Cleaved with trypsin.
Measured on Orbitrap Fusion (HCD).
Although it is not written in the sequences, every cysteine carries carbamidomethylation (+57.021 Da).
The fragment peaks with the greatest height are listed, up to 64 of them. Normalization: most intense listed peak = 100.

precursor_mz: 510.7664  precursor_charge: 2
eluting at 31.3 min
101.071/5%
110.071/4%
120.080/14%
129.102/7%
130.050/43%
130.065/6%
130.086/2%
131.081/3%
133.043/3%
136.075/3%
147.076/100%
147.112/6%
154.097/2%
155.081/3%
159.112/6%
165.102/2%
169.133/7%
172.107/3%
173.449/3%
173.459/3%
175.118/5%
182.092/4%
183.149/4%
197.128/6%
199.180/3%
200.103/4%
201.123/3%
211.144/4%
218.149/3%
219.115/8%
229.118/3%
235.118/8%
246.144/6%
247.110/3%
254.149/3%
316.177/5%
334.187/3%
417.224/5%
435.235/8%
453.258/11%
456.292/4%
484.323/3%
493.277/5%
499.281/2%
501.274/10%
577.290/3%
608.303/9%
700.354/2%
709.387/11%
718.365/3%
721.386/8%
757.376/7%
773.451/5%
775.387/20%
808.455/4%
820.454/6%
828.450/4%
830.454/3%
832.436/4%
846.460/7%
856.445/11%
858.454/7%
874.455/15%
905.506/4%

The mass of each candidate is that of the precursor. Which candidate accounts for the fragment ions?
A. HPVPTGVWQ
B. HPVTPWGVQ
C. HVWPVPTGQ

HPVTPWGVQ, candidate B. Matching the b and y ions to the spectrum gives 4 for A, 8 for B and 3 for C.

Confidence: confident
Ions assigned: 147.076 y1 | 130.050 y1-NH3 | 775.387 b7 | 874.455 b8 | 856.445 b8-H2O | 235.118 b2 | 435.235 b4 | 757.376 b7-H2O | 846.460 a8 | 169.133 int PV-CO | 246.144 y2 | 197.128 int PV | 316.177 b3-H2O | 101.071 imm Q | 417.224 b4-H2O | 110.071 imm H | 718.365 b6 | 229.118 y2-NH3 | 201.123 int VT | 334.187 b3 | 700.354 b6-H2O